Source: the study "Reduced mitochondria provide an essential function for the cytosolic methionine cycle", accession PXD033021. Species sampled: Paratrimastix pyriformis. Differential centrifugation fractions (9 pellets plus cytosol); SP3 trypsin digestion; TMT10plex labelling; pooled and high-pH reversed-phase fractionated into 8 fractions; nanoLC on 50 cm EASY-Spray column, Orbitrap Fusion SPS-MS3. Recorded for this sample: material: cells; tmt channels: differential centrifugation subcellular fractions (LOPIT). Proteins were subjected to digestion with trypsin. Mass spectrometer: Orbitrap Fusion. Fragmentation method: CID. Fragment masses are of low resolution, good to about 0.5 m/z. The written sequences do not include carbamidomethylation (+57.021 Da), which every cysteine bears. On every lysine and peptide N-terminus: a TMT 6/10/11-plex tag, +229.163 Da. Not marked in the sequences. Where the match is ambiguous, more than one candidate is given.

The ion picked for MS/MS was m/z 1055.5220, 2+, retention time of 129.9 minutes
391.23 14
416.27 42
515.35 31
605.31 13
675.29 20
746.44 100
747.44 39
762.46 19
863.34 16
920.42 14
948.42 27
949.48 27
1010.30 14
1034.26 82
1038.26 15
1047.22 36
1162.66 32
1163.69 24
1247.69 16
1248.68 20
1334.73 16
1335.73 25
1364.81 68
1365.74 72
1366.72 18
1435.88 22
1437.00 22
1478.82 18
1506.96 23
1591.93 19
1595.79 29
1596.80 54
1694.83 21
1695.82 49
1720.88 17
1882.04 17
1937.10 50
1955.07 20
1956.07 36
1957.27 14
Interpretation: WVCTSGLESDLLETDR
Match confidence: high, 99%
Molecular formula: C87[13C]4H145N22[15N]O32S
Calculated mass: 2109.0251 Da
Precursor mass error: +2.0 ppm
Protein match: urocanate hydratase (PAPYR_5116, A0ABQ8UQS3)
Residues: 447-462
Organism: Paratrimastix pyriformis
Stretches of unproven order: L7-E8, S9-D10, L11-E13, T14-R16
Annotated peaks:
391.23 14 y3
416.27 42 b1
515.35 31 b2
605.31 13 unknown
675.29 20 b3
746.44 100 y6
747.44 39 y6 isotope
762.46 19 unknown
863.34 16 b5
920.42 14 b6
948.42 27 y8
949.48 27 unknown
1010.30 14 unknown
1034.26 82 unknown
1038.26 15 unknown
1047.22 36 unknown
1162.66 32 b8
1163.69 24 b8 isotope
1247.69 16 y11
1248.68 20 unknown
1334.73 16 y12
1335.73 25 unknown
1364.81 68 b10
1365.74 72 b10 isotope
1366.72 18 unknown
1435.88 22 y13
1437.00 22 y13 isotope
1478.82 18 unknown
1506.96 23 unknown
1591.93 19 unknown
1595.79 29 y14
1596.80 54 unknown
1694.83 21 y15
1695.82 49 unknown
1720.88 17 unknown
1882.04 17 unknown
1937.10 50 unknown
1955.07 20 unknown
1956.07 36 unknown
1957.27 14 unknown